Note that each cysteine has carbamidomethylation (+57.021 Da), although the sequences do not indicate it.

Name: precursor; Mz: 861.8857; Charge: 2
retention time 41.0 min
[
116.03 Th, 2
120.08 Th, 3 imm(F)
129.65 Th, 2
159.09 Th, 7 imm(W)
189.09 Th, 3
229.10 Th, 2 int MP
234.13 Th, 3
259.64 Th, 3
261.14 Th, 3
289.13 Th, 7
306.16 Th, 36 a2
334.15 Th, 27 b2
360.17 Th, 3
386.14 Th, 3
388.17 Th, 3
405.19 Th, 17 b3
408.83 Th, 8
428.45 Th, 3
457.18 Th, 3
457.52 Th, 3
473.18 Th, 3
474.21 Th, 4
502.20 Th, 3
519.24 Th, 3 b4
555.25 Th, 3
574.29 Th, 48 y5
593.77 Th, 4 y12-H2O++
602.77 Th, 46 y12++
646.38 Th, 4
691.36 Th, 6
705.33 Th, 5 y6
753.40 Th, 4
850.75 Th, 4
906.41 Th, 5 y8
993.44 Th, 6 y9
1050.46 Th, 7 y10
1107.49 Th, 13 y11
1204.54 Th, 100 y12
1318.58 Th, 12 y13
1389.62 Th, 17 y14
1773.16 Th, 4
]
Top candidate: WFANPGGSNSMPSQSR
Match probability: 0.99
Mods: none | Calculated mass: 1721.7580 Da | Mass error: -0.7 ppm | Precursor neutral mass: 1721.757 Da

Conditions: Source species: Homo sapiens. Fragmentation type: HCD.